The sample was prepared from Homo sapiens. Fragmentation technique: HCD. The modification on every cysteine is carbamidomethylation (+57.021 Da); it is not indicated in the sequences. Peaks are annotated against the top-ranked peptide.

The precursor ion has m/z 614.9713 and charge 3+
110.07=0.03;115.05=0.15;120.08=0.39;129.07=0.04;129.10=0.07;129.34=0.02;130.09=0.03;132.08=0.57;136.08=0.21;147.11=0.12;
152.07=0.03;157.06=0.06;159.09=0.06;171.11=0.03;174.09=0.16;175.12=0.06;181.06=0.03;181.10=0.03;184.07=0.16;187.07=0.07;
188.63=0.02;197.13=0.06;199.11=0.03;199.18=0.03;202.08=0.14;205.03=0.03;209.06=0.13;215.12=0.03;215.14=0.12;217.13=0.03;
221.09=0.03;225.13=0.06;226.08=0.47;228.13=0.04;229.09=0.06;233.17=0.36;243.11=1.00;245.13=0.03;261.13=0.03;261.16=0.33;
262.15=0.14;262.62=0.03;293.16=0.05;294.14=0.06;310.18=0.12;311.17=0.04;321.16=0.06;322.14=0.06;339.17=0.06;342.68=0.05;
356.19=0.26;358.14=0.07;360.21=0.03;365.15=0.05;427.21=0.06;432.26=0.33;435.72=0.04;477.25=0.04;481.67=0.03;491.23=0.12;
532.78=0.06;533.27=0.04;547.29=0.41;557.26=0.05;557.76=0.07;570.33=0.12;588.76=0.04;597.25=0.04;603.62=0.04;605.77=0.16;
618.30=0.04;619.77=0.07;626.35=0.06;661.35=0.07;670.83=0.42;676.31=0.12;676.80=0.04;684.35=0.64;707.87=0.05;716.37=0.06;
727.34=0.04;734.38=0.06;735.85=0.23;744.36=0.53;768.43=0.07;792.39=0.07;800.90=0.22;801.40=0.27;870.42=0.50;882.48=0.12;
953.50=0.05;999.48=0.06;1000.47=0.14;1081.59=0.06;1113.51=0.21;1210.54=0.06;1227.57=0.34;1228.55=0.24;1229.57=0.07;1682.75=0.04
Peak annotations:
mz,ion
110.07,imm H
120.08,imm F
159.09,imm W
171.11,internal AV
175.12,y1
187.07,internal DA
215.12,a2
226.08,b2-NH3
228.13,internal IN
229.09,internal NN
233.17,internal IF-CO
243.11,b2
245.13,y2-NH3
261.16,internal IF
262.15,y2
339.17,b3-NH3
342.68,y6^2
356.19,b3
358.14,internal NNE
427.21,y7-NH3^2
432.26,y4
435.72,y7^2
491.23,y8-H2O^2
547.29,y5
557.26,y9^2
557.76,y9^2 13C
605.77,y10-NH3^2
670.83,y11^2
684.35,y6
735.85,y12-NH3^2
744.36,y12^2
792.39,y13-NH3^2
800.90,y13^2
801.40,y13^2 13C
870.42,y7
999.48,y8
1113.51,y9
1210.54,y10-NH3
1227.57,y10
Top hit: NQIFINNEWHDAVSR, probability 99%
Error: +6.1 ppm | Explained intensity: 64% | Bonds covered: 12 of 14 | Measured neutral mass: 1841.892 Da